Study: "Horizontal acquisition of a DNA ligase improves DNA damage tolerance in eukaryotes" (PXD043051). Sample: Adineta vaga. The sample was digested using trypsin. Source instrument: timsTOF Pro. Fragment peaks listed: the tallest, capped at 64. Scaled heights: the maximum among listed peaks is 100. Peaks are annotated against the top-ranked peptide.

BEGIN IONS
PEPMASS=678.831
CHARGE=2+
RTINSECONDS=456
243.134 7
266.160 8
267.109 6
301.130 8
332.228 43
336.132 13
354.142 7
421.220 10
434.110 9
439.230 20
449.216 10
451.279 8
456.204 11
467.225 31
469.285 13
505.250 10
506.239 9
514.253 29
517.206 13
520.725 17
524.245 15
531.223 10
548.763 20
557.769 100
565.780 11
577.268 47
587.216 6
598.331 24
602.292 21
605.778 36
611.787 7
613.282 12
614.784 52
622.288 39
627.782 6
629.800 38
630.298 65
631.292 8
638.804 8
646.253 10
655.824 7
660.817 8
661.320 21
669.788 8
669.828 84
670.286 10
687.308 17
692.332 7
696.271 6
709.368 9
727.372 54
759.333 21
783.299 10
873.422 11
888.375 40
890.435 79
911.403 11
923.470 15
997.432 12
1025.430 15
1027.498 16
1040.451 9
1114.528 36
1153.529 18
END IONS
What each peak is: 332.228 -> y3, 469.285 -> y4, 598.331 -> y5, 727.372 -> y6, 890.435 -> y7, 1027.498 -> y8, 514.253 -> y8++, 1114.528 -> y9, 557.769 -> y9++, 622.288 -> y10++, 243.134 -> b2, 467.225 -> b4, 759.333 -> b6, 888.375 -> b7, 1025.430 -> b8, 1153.529 -> b9, 577.268 -> b9++, 605.778 -> b10++, 451.279 -> y4-H2O, 709.368 -> y6-H2O, 505.250 -> y8-H2O++, 548.763 -> y9-H2O++, 613.282 -> y10-H2O++, 449.216 -> b4-H2O, 439.230 -> a4, 997.432 -> a8, 669.828 -> parent-H2O++, 266.160 -> int(HK), 267.109 -> int(EH), 301.130 -> int(HY), 336.132 -> int(ESH-H2O), 354.142 -> int(ESH), 517.206 -> int(ESHY), 524.245 -> int(EEHK)
Proposed peptide: LESHYEEHKGK [0.99]
Elemental formula: C59H89N17O20
Calculated mass: 1355.6470 Da
Intensity explained: 67%
Observed mass: 1355.647 Da
Termini: one end was not made by the enzyme
Residues whose order the peaks leave open: none